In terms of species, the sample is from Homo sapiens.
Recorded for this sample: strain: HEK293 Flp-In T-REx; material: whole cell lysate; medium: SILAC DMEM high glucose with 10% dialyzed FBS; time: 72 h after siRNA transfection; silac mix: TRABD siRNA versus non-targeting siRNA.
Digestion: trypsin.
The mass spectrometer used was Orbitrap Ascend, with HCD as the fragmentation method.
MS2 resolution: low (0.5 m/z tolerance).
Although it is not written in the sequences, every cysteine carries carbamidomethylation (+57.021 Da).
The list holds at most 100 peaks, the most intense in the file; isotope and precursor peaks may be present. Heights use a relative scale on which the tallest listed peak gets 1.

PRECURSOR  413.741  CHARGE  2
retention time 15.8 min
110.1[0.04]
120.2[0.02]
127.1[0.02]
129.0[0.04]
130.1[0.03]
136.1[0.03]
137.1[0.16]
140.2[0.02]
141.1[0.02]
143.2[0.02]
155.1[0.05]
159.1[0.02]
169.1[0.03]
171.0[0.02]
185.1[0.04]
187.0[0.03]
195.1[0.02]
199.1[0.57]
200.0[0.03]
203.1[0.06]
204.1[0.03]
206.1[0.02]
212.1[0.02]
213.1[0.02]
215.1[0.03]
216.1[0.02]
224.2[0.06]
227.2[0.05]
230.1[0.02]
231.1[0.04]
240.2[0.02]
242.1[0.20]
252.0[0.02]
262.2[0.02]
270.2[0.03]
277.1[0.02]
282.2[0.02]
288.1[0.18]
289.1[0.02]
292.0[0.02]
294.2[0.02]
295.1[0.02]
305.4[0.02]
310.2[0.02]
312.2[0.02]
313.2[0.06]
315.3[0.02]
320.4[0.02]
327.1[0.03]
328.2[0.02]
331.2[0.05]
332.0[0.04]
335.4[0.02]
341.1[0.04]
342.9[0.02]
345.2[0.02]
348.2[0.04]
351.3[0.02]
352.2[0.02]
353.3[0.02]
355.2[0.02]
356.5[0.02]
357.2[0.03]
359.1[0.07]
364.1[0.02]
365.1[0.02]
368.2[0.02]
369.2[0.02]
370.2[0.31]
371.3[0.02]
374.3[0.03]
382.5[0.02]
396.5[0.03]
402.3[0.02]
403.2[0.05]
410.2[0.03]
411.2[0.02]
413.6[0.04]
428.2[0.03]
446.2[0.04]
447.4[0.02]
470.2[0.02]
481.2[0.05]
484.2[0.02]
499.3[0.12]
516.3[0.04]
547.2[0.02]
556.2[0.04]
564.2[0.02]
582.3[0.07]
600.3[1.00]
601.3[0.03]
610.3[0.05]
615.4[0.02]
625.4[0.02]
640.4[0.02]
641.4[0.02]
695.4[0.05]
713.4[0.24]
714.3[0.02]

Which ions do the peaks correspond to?
155.1 -> y1 +K[+8.0142], 242.1 -> y2 +S, 313.2 -> y3 +A, 370.2 -> y4 +G, 499.3 -> y5 +E, 600.3 -> y6 +T, 713.4 -> y7 +I, 227.2 -> b2 +LI, 137.1 -> y1-H2O, 224.2 -> y2-H2O, 582.3 -> y6-H2O, 695.4 -> y7-H2O, 199.1 -> a2, 371.3 -> y4 13C, 601.3 -> y6 13C, 714.3 -> y7 13C

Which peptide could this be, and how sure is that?
LITEGASK[+8.0142]
Assignment confidence: firm, 99%

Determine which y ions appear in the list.
y1, y2, y3, y4, y5, y6 and y7.

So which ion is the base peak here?
That's y6 at m/z 600.3, in other words the last 6 residues (TEGASK), charge 1+.

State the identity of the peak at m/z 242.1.
Assignment for m/z 242.1: y2, i.e. the last 2 residues (SK), charge 1+.

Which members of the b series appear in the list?
b2.